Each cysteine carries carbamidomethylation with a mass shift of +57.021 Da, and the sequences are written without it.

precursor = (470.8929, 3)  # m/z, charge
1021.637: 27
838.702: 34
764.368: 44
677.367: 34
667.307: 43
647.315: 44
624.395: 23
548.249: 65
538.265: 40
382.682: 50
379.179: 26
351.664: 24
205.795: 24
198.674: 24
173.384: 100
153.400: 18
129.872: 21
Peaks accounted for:
ion	m/z
y6^2	382.682
y4	538.265
b4	548.249
b5	647.315
y5	667.307
y6	764.368
Plausible peptides: {"FRDEVPEEAYR": "90%"}
Modifications: none; Chemical formula: C62H91N17O21; Theoretical neutral mass: 1409.6575 Da; Share of listed intensity explained: 45%; Cleavages seen: 4 of 10; Order taken from the database: F1-E4, E8-R11

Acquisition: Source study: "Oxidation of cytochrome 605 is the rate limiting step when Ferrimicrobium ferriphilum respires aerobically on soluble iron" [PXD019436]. The sample originates from Ferrimicrobium acidiphilum DSM 19497. Recorded for this sample: strain: DSM 19497; material: cells. Enzyme used for proteolysis: trypsin. Fragmentation was carried out by HCD, with Orbitrap Fusion as the instrument.